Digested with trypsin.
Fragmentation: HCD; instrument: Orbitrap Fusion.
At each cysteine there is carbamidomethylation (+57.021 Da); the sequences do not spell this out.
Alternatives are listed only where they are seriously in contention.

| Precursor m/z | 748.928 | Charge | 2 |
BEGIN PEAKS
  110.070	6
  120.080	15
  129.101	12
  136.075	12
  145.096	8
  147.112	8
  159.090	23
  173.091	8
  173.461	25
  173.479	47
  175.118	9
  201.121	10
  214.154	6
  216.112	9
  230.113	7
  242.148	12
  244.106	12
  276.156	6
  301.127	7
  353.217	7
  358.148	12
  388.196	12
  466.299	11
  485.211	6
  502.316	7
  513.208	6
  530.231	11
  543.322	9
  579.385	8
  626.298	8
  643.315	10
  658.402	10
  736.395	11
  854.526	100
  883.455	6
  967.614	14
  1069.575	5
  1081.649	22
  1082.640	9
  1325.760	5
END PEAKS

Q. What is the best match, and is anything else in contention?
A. TAGWNIPVGVLIEK
Estimated probability: 99%
Runners-up: nothing close

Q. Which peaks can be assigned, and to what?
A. y1-H2O at 129.10, a2 at 145.10, y1 at 147.11, imm W at 159.09, b2 at 173.09, GW-CO internal at 216.11, b3 at 230.11, GW internal at 244.11, y2 at 276.16, WN internal at 301.13, PVGV internal at 353.22, GWN internal at 358.15, PVGVL internal at 466.30, y4 at 502.32, b5-NH3 at 513.21, b5 at 530.23, PVGVLI internal at 579.39, b6-NH3 at 626.30, b6 at 643.32, y6 at 658.40, y8 at 854.53, y9 at 967.61, y10 at 1081.65

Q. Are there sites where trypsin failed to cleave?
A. Missed sites: 0.